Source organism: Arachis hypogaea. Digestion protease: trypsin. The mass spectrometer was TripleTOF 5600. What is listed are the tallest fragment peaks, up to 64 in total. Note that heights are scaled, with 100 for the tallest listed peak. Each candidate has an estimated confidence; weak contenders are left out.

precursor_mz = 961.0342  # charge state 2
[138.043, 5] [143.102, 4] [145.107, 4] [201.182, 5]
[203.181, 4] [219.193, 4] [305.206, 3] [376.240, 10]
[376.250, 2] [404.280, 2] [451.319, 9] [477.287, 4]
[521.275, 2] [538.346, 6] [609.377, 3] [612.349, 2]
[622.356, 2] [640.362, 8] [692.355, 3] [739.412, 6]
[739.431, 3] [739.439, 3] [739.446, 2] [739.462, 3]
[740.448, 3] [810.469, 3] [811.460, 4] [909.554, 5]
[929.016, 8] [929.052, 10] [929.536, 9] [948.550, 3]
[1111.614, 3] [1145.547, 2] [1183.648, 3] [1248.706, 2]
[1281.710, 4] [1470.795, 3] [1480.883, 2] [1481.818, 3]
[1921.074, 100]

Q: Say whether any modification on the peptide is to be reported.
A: Yes, the peptide bears an iTRAQ 8-plex tag on the N-terminus, oxidation on M7 and an iTRAQ 8-plex tag on K12.

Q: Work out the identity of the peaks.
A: b1+ 376.250; y1+ 451.319; y2+ 538.346; b3-H2O+ 622.356; b3+ 640.362; b4+ 739.431; b5+ 810.469; y7+ 1111.614; y9+ 1281.710; precursor+ 1921.074

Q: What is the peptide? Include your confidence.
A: {"(itraq8)-ATYVAVM(ox)QQASK(itraq8)": "99%"}